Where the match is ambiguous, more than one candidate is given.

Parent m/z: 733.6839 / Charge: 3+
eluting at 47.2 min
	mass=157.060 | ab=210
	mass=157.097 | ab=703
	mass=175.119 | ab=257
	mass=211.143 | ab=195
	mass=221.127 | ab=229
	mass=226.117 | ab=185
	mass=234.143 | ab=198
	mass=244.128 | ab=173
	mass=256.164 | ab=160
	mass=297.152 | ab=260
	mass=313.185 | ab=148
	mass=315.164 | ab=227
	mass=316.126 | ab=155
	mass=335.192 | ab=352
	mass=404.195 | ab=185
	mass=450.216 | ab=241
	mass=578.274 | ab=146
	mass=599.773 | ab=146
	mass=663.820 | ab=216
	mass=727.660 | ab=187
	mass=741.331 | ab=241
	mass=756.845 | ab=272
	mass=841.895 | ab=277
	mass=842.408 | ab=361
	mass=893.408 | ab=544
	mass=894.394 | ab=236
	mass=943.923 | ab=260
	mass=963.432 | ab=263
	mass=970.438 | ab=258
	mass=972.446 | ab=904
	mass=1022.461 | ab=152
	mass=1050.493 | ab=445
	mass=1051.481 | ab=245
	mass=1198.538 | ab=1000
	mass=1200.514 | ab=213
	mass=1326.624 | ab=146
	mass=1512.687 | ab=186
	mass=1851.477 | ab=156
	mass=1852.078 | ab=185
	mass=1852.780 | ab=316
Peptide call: VGVGTCGIADKPMTQYQDTSK
Estimated confidence: almost certain, 99%
Not ruled out: -
Mods: none | Error: -2.2 ppm | Bonds covered: 15 of 20 | Protein: Survival of motor neuron-related-splicing factor 30 (SMNDC1, O75940) | Protein's organism: Homo sapiens | Measured neutral mass: 2198.030 Da | Stretches of unproven order: G7-I8, A9-D10, P12-M13, T14-Q15, S20-K21
Ion assignments: y2 at 234.143, y3 at 335.192, y4 at 450.216, y5 at 578.274, y6 at 741.331, y8 at 970.438, y10 at 1198.538, y10++ at 599.773, y11 at 1326.624, y11++ at 663.820, y13 at 1512.687, y13++ at 756.845, y15++ at 841.895, y16++ at 893.408, y17++ at 943.923, y18++ at 972.446, y20++ at 1050.493, b2 at 157.097, b3 at 256.164, b4 at 313.185, y18-H2O++ at 963.432, internal DK at 244.128, internal ADK at 315.164

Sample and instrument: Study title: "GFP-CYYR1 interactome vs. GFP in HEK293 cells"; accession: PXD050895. Origin (species): Homo sapiens. GFP-Trap pull-down from transfected HEK293 lysates, on-bead trypsin/LysC digestion, C18 StageTip desalting; nanoLC (50 cm C18, 91 min gradient) on Q Exactive HF-X, data-dependent top-20 HCD, label-free quantification. Experimental condition: strain: HEK293; material: cell lysate; extract: GFP-Trap affinity pull-down. Protein digestion was performed with trypsin. The peptide ions were fragmented by HCD; the mass spectrometer was Q Exactive HF-X.